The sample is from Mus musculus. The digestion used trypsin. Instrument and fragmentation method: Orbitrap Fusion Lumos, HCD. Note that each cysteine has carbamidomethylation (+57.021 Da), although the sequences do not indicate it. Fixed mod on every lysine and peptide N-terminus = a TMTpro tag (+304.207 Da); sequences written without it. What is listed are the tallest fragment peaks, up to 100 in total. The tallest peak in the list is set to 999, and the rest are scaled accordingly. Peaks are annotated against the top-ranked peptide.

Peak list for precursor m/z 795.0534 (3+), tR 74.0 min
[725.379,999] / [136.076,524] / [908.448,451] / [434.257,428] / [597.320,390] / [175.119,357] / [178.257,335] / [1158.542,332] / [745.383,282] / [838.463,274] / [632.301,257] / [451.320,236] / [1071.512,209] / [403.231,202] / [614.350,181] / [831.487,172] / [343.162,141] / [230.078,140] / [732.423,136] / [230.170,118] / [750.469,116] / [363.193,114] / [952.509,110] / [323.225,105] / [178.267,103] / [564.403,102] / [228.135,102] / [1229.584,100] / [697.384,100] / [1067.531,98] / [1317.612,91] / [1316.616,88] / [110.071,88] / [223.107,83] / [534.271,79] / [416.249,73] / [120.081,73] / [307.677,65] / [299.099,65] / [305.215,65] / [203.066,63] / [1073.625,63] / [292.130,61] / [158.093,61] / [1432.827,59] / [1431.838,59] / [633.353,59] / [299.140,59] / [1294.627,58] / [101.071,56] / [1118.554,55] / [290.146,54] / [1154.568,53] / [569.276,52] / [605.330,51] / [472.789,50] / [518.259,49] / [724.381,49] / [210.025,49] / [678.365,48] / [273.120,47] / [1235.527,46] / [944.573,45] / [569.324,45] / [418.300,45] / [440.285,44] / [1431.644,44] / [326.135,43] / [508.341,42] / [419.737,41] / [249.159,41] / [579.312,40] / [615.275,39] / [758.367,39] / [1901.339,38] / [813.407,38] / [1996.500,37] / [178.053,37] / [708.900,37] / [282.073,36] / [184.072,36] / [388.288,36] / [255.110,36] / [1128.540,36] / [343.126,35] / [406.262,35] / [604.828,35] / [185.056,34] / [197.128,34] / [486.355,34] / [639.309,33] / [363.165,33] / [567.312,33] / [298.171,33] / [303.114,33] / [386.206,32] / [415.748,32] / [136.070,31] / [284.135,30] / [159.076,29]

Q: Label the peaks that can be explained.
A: 101.071 imm. Q, 136.076 imm. Y, 158.093 y1-NH3, 159.076 internal SA, 175.119 y1, 185.056 internal DS-H2O, 203.066 internal DS, 228.135 internal LN, 230.078 internal ND, 273.120 y2-NH3, 290.146 y2, 292.130 internal YQ, 305.215 tag ion, 343.162 internal LND, 386.206 y3-NH3, 403.231 y3, 406.262 a1, 434.257 b1, 518.259 y4, 569.324 a2, 579.312 b2-H2O, 597.320 b2, 615.275 y5-NH3, 632.301 y5, 697.384 a3, 725.379 b3, 745.383 y6, 838.463 b4, 908.448 y7, 952.509 b5, 1067.531 b6, 1071.512 y8, 1154.568 b7, 1158.542 y9, 1229.584 y10, 1294.627 b9-H2O, 1316.616 y11, 1317.612 y11 isotope, 1431.644 y12

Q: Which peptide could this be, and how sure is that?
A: EYQLNDSASYYLNDLDR
ID confidence: 0.99
Apparently also in the isolation window: NVDVVLEDSCTVGEIK (3+), giving 451.320 y1, 564.403 y2, 633.353 b3, 732.423 b4, 750.469 y4, 831.487 b5, 944.573 b6, 1073.625 b7